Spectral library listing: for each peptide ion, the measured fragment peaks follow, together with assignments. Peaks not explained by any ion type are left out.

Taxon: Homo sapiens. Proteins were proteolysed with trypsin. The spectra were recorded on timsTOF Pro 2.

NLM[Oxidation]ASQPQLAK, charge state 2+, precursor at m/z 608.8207
```
375.168:0.13 <b3>;
463.255:0.06 <y9-CH4SO++>;
495.261:0.07 <y9++>;
556.345:0.60 <y5>;
684.405:0.09 <y6>;
771.432:0.42 <y7>;
824.452:0.06 <y8-H2O>;
842.472:1.00 <y8>;
925.506:0.14 <y9-CH4SO>;
989.504:0.45 <y9>
```
Chance of being right: 0.99

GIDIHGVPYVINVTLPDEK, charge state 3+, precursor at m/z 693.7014
```
488.239:0.29 <y4>;
536.288:0.09 <b5>;
593.300:0.07 <b6>;
702.361:1.00 <y6>;
787.434:0.09 <b15-H2O++>;
801.444:0.25 <y7>;
897.477:0.09 <y16++>;
915.466:0.44 <y8>;
952.482:0.39 <b9>;
1051.551:0.87 <b10>;
1164.638:0.20 <b11>
```
Chance of being right: 0.99